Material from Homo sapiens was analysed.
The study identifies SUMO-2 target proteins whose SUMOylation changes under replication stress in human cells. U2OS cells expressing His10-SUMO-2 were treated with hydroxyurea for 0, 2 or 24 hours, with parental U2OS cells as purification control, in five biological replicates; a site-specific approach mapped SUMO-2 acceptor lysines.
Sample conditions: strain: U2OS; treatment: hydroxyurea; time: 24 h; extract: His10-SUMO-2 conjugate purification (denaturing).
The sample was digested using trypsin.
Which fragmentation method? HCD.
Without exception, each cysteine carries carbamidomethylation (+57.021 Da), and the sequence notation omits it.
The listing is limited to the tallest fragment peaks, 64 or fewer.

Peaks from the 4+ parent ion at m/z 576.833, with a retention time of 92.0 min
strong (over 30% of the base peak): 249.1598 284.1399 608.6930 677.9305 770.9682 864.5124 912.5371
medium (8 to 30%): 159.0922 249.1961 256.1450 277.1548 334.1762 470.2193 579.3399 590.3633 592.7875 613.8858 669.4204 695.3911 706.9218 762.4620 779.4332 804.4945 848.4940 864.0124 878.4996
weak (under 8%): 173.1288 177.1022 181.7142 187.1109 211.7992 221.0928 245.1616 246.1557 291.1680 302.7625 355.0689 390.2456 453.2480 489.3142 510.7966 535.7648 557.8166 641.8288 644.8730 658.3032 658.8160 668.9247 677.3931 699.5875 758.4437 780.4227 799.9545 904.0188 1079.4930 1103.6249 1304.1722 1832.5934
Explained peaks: y3 +SRK = 390.2456; y4 +V = 489.3142; y4²⁺ = 245.1616; y5 +T = 590.3633; y7 +TI = 804.4945; y12²⁺ = 677.9305; y13²⁺ +W = 770.9682; y14²⁺ +W = 864.0124; y15²⁺ +P = 912.5371; y15³⁺ = 608.6930; b2 +IY = 277.1548; b3 +G = 334.1762; y3-NH3²⁺ = 187.1109; y12-H2O²⁺ = 668.9247; y12-NH3²⁺ = 669.4204; y13-NH3²⁺ = 762.4620; y15-NH3²⁺ = 904.0188; a2 = 249.1598; int YG = 221.0928; int PW-CO = 256.1450; int PW = 284.1399; int PWW = 470.2193; W immonium = 159.0922; y14²⁺ isotope = 864.5124
Peptide call: IYGFPWWPARILTITVSRK (almost certain)
Mods: none
Formula: C113H170N28O24
Cleavages seen: 10 of 18
From protein: PWWP domain-containing protein 2A (PWWP2A, Q96N64)
Precursor neutral mass: 2303.303 Da
Residues whose order the peaks leave open: I1-Y2, P8-L12, T13-I14, S17-K19